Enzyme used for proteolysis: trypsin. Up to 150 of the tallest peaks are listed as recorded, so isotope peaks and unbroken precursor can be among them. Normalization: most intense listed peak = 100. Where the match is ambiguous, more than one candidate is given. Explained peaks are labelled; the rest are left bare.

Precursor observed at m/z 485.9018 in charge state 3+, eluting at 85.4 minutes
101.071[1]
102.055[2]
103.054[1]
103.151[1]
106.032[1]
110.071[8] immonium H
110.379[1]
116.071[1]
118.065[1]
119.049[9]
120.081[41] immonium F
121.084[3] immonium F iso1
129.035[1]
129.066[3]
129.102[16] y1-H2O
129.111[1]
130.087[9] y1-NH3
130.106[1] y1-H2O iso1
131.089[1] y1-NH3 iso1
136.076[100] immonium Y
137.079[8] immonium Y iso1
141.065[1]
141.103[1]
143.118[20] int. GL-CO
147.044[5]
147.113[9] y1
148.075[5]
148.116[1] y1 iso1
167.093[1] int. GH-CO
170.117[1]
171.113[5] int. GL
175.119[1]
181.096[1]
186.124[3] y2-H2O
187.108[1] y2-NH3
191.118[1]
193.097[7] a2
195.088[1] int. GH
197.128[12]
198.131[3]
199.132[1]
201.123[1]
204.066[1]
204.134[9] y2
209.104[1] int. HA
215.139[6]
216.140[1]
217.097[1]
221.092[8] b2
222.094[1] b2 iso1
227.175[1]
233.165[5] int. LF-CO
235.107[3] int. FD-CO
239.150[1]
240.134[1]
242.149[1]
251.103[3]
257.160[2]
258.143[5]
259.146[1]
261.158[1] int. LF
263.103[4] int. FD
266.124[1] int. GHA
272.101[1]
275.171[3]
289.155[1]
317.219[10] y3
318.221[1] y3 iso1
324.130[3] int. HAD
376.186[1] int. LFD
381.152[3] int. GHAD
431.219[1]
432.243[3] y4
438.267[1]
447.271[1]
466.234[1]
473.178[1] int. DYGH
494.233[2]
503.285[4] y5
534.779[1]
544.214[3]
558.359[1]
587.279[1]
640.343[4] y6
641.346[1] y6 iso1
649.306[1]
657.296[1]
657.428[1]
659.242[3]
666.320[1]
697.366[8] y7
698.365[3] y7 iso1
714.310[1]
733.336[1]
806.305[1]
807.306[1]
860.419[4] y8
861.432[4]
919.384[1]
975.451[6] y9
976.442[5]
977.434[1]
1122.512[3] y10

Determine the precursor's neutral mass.
Result 1454.684 Da; calc: (m/z − 1.00728) × 3.

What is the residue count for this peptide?
Length: 13 residues.

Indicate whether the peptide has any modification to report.
The answer is no.

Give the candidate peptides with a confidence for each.
- YGLFDYGHADLGK - confident, 99%

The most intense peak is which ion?
m/z 136.076 is due to immonium Y, that is, the immonium ion of tyrosine.

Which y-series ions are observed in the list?
y1, y2, y3, y4, y5, y6, y7, y8, y9 and y10.